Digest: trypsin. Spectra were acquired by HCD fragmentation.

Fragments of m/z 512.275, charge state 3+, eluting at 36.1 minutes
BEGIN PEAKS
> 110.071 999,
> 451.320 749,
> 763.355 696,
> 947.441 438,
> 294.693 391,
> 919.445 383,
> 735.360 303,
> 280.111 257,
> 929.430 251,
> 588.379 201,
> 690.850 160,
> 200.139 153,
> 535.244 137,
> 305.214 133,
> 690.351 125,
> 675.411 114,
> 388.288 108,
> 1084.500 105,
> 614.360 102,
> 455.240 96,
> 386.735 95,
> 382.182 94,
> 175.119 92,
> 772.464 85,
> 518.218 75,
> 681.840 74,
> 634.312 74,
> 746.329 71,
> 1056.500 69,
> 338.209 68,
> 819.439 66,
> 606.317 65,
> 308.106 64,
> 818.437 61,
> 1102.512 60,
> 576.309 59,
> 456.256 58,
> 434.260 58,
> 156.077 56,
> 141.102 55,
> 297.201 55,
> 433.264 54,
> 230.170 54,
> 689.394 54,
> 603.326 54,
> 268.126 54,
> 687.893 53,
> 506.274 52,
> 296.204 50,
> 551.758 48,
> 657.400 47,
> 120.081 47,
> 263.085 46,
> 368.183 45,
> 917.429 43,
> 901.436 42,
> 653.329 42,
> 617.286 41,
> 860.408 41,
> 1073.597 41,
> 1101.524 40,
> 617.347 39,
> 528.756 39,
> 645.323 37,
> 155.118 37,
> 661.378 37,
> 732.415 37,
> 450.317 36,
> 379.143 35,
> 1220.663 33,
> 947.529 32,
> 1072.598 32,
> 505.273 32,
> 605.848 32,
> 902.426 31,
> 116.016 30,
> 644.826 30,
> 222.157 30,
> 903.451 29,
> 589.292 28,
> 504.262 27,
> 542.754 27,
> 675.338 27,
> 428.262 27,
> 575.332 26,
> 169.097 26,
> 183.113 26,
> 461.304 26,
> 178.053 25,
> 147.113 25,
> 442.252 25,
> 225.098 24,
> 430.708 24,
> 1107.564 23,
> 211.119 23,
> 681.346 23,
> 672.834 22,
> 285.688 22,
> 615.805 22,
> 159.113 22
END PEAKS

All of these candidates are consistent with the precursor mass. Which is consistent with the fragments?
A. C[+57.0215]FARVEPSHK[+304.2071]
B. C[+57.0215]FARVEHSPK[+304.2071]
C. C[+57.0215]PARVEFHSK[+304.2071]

The answer is A, C[+57.0215]FARVEPSHK[+304.2071]. Compare the matched b and y ions: 21 for A, 14 for B and 8 for C.

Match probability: 99%
Peak annotations: y1 at 451.320 | y2 at 588.379 | y2(2+) at 294.693 | y3 at 675.411 | y3(2+) at 338.209 | y4 at 772.464 | y4(2+) at 386.735 | y8(2+) at 614.360 | y9(2+) at 687.893 | b2 at 308.106 | b3 at 379.143 | b4 at 535.244 | b4(2+) at 268.126 | b5 at 634.312 | b6 at 763.355 | b6(2+) at 382.182 | b7 at 860.408 | b7(2+) at 430.708 | b8 at 947.441 | b9 at 1084.500 | b9(2+) at 542.754 | y3-H2O at 657.400 | y5-H2O(2+) at 442.252 | y8-NH3(2+) at 605.848 | b4-NH3 at 518.218 | b5-NH3 at 617.286 | b6-NH3 at 746.329 | b8-H2O at 929.430 | a2 at 280.111 | a5 at 606.317 | a6 at 735.360 | a8 at 919.445 | a9 at 1056.500 | p-H2O(3+) at 506.274 | internal SH at 225.098 | internal ARVE at 456.256 | immonium H at 110.071 | immonium F at 120.081 | intact tag at 305.214